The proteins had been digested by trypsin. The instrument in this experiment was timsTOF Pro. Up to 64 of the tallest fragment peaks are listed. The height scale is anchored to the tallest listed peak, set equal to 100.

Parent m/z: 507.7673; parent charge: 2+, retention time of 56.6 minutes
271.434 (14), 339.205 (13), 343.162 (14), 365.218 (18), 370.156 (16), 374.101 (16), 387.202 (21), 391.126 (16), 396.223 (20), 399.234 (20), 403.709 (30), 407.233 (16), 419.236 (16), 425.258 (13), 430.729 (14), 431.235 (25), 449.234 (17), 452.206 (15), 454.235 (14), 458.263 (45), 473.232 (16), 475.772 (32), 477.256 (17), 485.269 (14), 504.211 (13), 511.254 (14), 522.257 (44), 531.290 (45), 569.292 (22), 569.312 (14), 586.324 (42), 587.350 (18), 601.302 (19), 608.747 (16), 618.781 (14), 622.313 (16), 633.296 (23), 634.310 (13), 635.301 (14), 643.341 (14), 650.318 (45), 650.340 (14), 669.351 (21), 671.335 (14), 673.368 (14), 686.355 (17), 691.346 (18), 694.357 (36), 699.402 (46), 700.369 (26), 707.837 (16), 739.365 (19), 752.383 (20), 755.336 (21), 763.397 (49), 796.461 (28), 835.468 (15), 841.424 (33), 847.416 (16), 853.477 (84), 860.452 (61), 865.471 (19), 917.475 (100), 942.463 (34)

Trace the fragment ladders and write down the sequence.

Precursor at m/z 507.7673 and 2+, hence neutral mass 1013.520 Da.

The y ladder begins at 19.018 (water plus a proton) and is read from the C-terminus:
y(n) 407.233: +388.215 = a gap, not read here
y(n) 522.257: +115.024 = D
y(n) 650.318: +128.061 = Q
y(n) 763.397: +113.079 = L/I
y(n) 860.452: +97.055 = P
y(n) 917.475: +57.023 = G
From the final y ion to the full peptide (MH+): 97.05 = P

b ions: N-terminus first, starting mass one proton (1.007):
b(n) 365.218: +364.211 = a gap, not read here
b(n) 755.336: +390.118 = a gap, not read here
Last b ion to whole peptide (MH+, less water): 241.18 = a gap that could be K + L/I

Across the two ladders, b 755.336 to the complement of y 407.233: 147.03 = M(+15.99)

These steps get as far as PGPLQDM[Oxidation]{241.18}, leaving the gaps open. Any L could be I.

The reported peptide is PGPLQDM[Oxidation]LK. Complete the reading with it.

- LK: calculated 241.179, observed 241.18
Whole peptide: calculated 1013.522 Da, measured 1013.520.

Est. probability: 99%
Assignments:
y3	407.233
y4	522.257
y5	650.318
y6	763.397
y7	860.452
y7^2	430.729
y8	917.475
b4	365.218
b7	755.336
y4-64	458.263
y5-17	633.296
y6-64	699.402
y8-64	853.477
int(QDM[Oxidation])	391.126
int(GPLQ)	396.223
int(LQDM[Oxidation])	504.211